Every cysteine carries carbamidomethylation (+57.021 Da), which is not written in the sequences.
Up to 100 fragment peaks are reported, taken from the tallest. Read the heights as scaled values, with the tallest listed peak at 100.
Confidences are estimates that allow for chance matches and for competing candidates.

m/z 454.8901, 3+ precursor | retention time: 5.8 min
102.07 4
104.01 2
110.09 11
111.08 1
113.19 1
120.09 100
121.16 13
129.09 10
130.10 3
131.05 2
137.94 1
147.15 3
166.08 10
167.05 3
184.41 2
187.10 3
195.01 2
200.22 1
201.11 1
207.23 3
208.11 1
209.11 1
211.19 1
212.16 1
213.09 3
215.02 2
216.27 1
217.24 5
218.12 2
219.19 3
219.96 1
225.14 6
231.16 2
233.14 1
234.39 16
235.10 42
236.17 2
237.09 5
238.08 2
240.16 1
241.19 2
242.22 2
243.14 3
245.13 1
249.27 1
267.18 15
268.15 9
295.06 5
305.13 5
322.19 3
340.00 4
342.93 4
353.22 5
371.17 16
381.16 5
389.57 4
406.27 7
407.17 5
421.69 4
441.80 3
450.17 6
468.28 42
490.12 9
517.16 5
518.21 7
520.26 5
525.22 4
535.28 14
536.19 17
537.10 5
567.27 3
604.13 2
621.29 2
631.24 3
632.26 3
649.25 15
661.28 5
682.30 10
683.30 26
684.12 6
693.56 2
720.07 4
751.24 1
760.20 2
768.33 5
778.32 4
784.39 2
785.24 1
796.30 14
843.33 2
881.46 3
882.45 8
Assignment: KMMEEFVPHSK
Certainty: high
Modifications: none | Formula: C60H95N15O17S2 | Calculated monoisotopic mass: 1361.6472 Da | Error: +0.9 ppm | Intensity explained: 45% | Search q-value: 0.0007
Peak labels:
104.01  immonium M
110.09  immonium H
120.09  immonium F
129.09  y(1)-H2O
147.15  y(1)
235.10  y(4)(2+)
243.14  b(2)-NH3
353.22  y(3)-H2O
371.17  y(3)
468.28  y(4)
520.26  b(4)
567.27  y(5)
631.24  b(5)-H2O
649.25  b(5)
778.32  b(6)-H2O
796.30  b(6)

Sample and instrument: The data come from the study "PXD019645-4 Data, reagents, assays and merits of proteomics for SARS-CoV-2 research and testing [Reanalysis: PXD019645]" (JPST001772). The protease used was trypsin. Mass spectrometer: Orbitrap Fusion Lumos. Fragments were measured at unit resolution, so match them within 0.5 m/z.